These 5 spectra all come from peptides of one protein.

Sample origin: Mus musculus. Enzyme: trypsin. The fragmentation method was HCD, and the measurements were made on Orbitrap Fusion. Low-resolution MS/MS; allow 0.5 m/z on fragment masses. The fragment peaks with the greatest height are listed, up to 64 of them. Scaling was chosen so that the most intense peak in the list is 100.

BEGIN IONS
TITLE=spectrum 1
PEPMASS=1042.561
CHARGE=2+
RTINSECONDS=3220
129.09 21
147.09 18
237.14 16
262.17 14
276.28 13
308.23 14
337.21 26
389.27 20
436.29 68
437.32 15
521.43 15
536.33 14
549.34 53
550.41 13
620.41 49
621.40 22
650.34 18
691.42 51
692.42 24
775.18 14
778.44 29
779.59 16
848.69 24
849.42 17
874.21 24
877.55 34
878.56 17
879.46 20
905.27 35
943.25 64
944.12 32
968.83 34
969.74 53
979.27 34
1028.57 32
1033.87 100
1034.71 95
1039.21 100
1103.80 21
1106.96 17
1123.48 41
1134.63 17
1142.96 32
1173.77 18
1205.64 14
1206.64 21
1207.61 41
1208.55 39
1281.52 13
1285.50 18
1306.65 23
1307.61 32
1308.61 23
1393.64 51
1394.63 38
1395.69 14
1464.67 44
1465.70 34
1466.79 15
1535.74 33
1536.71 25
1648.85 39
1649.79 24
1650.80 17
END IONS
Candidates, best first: {"KAHVLAASVEQATQNFLEK": "99%"}
Fragment assignments:
y1 147.09
y2 276.28
y3 389.27
y4 536.33
y5 650.34
y7 879.46
y10 1207.61
y11 1306.65
y12 1393.64
y13 1464.67
y14 1535.74
y15 1648.85
y17^2 943.25
b3 337.21
b4 436.29
b5 549.34
b6 620.41
b7 691.42
b9 877.55
b11 1134.63
b12 1205.64
b15^2 775.18
b16^2 848.69
b17^2 905.27
y1-18 129.09
a5 521.43
y6 or b8 778.44
b18^2 or y18-18^2 969.74
precursor-18^2 1033.87
b4 iso1 437.32
b5 iso1 550.41
b6 iso1 621.40
b7 iso1 692.42
b9 iso1 878.56
y10 iso1 1208.55
y12 iso1 1394.63
y13 iso1 1465.70
y14 iso1 1536.71
y15 iso1 1649.79

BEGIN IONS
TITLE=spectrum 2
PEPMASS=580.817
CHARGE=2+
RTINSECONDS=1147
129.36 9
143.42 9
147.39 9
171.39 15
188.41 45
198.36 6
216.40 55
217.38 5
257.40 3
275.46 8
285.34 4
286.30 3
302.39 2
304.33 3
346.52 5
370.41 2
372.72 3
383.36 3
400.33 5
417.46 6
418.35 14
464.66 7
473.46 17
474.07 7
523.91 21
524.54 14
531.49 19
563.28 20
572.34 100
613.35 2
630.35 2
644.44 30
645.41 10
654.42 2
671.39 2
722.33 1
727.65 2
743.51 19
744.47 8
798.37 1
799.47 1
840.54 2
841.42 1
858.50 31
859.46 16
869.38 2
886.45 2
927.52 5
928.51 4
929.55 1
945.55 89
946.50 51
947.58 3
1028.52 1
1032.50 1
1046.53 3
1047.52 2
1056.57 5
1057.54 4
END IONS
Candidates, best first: {"NTSDVINAAKK": "99%"}
Fragment assignments:
y1 147.39
y3 346.52
y4 417.46
y5 531.49
y6 644.44
y7 743.51
y8 858.50
y9 945.55
y9^2 473.46
y10 1046.53
y10^2 523.91
b2 216.40
b4 418.35
y1-18 129.36
y2-18 257.40
y9-18 927.52
b2-18 198.36
b3-18 285.34
a2 188.41
y6 iso1 645.41
y8 iso1 859.46
y9 iso1 946.50
y10 iso1 1047.52

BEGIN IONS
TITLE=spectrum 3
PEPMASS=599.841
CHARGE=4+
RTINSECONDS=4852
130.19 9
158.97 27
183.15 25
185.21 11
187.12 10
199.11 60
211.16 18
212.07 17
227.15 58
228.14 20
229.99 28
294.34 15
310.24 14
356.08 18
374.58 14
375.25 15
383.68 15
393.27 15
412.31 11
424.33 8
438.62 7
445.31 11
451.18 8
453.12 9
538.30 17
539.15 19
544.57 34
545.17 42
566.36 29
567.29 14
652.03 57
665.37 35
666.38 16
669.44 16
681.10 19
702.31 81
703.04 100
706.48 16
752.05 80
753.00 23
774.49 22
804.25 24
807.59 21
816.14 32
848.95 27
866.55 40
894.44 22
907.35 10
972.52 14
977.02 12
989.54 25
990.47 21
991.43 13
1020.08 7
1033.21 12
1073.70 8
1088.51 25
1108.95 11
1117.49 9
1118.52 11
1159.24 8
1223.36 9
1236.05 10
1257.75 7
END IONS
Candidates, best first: {"LLEPLVTQVTTLVNTSNKGPSGK": "99%"}
Fragment assignments:
y5 445.31
y8 774.49
y10 989.54
y11 1088.51
y11^2 545.17
y13^2 652.03
y14^2 702.31
y15^2 752.05
y16^2 816.14
y17^2 866.55
y19^2 972.52
y20^3 681.10
b2 227.15
b3 356.08
b4 453.12
b5 566.36
b6 665.37
b8 894.44
b18^2 977.02
y2-17 187.12
y7-18 669.44
a2 199.11
a5 or y16-18^3 538.30
b5 iso1 567.29
b6 iso1 666.38

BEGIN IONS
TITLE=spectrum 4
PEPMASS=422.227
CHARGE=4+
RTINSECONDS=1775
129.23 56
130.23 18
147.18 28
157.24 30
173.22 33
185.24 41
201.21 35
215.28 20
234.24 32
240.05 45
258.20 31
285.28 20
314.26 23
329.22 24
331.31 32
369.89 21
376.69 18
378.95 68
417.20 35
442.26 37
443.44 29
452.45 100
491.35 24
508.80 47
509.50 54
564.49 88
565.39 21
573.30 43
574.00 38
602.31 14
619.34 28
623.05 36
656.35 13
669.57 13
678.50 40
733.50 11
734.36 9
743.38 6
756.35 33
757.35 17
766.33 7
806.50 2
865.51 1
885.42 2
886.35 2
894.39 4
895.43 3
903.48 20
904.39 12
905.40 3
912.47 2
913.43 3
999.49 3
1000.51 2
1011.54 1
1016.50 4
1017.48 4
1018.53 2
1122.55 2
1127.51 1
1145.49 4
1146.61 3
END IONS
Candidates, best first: {"IAEQVEIFHQEKSK": "99%"}
Fragment assignments:
y1 147.18
y2 234.24
y4 491.35
y5 619.34
y6 756.35
y6^2 378.95
y7 903.48
y7^2 452.45
y8 1016.50
y8^2 508.80
y9 1145.49
y9^2 573.30
y10^2 623.05
b2 185.24
b3 314.26
b4 442.26
y1-18 129.23
y5-17 602.31
y7-18 885.42
y8-17 999.49
b8-17 913.43
a2 157.24
y6 iso1 757.35
y7 iso1 904.39
y8-17 iso1 1000.51
y9 iso1 1146.61

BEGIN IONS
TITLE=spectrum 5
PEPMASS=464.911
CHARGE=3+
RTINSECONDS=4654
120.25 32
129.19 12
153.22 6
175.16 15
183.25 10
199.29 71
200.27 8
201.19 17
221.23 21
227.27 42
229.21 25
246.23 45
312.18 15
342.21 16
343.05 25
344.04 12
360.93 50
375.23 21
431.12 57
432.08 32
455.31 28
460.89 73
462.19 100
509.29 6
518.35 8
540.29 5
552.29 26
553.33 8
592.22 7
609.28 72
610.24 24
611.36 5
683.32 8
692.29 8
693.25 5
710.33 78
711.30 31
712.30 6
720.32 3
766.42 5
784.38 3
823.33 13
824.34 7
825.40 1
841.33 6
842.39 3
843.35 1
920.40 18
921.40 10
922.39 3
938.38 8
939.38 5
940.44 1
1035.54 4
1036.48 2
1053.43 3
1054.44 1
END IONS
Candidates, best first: {"IILDPMTFSEAR": "99%"}
Fragment assignments:
y1 175.16
y2 246.23
y3 375.23
y4 462.19
y5 609.28
y6 710.33
y7 841.33
y8 938.38
y9 1053.43
b2 227.27
b4 455.31
b5 552.29
b6 683.32
b6^2 342.21
b7 784.38
y2-17 229.21
y5-17 592.22
y6-18 692.29
y8-18 920.40
y8-18^2 460.89
y9-18 1035.54
y9-18^2 518.35
b7-18 766.42
a2 199.29
Imm-F 120.25
b5 iso1 553.33
y5 iso1 610.24
y6-18 iso1 693.25
y6 iso1 711.30
y7 iso1 842.39
y8-18 iso1 921.40
y8 iso1 939.38
y9-18 iso1 1036.48
y9 iso1 1054.44

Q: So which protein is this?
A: Catenin alpha-2 (Ctnna2, Q61301).

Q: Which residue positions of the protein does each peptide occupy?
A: LLEPLVTQVTTLVNTSNKGPSGK (27-49), KAHVLAASVEQATQNFLEK (56-74), IILDPMTFSEAR (287-298), IAEQVEIFHQEKSK (683-696), NTSDVINAAKK (737-747).

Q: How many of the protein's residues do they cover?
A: 8% of the protein: 79 of 953 residues.